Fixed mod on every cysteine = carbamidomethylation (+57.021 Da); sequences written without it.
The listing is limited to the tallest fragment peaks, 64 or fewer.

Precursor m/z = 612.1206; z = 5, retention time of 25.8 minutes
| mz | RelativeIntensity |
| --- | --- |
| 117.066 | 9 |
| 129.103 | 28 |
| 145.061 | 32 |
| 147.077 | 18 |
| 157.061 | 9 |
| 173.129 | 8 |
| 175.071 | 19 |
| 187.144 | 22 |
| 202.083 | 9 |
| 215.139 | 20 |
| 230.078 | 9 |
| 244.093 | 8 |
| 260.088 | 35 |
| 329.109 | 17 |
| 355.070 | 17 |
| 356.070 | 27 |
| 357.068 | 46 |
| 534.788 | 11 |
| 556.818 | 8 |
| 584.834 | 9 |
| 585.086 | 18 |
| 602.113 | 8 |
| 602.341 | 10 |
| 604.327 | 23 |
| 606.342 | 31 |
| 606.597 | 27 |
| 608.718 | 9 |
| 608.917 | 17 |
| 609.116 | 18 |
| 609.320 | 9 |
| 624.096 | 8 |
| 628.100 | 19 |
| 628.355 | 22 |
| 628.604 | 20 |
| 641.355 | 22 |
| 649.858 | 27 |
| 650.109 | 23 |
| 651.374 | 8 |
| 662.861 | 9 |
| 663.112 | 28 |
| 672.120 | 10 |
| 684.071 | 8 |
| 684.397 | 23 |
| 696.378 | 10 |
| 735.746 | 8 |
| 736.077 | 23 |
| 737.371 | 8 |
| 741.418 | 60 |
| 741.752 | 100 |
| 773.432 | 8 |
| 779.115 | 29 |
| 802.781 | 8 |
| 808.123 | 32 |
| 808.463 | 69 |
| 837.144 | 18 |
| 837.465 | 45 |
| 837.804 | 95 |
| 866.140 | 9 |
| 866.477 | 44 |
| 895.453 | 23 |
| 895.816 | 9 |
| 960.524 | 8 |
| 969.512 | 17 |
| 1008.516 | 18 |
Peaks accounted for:
mz,ion
117.066,a2
129.103,y1-18
145.061,b2
260.088,b3
608.718,prec-17^5
608.917,prec-17^5 13C
609.116,prec-17^5 13C2
609.320,prec-17^5 13C3
684.071,y19^3
741.418,y21^3
741.752,y21^3 13C
779.115,y22^3
808.123,y23^3
808.463,y23^3 13C
866.140,y25^3
Top hit: SGDNSSSSLGDVVTGTRRPTPPASAKQKQK
Assignment confidence: 90%
Modifications: none
Calculated monoisotopic mass: 3055.5647 Da
Mass error: +0.6 ppm
Explained intensity: 33%
Protein match: Voltage-dependent L-type calcium channel subunit beta-1 (CACNB1, Q02641)

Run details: The origin of the sample is Homo sapiens. Peptides were generated by digestion with trypsin. Note that fragmentation was by HCD.